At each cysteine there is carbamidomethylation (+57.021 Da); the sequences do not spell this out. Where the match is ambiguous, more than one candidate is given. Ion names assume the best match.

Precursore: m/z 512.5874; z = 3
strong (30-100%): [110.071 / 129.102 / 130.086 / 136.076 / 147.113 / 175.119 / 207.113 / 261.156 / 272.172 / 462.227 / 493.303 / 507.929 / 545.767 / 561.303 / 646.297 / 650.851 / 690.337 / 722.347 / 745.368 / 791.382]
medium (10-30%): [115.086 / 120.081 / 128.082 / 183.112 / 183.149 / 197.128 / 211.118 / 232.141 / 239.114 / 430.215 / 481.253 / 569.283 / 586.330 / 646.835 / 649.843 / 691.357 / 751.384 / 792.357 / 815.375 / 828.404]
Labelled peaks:
175.119	y1
430.215	b3
561.303	y5
646.297	b5
690.337	y6
745.368	b6
791.382	y7
828.404	b7-H2O
Putative peptide: RLCTDVTESEVAR
Reliability: firm
Error: -0.4 ppm
Matched intensity: 26%
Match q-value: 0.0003
Source protein: Mitochondrial-processing peptidase subunit beta (Pmpcb, Q9CXT8)
Residues: 387-399
Measured neutral mass: 1534.740 Da
Order taken from the database: R1-C3, T4-D5, S9-A12

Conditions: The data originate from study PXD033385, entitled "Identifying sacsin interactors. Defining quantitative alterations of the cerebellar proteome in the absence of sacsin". Species in the dataset: Homo sapiens and Mus musculus. Sample conditions: strain: C57BL/6; material: cerebellum; genotype: wild type; extract: whole tissue lysate (8 M urea); method: Orbitrap Exploris 480. Digested with trypsin. Dissociation method: HCD.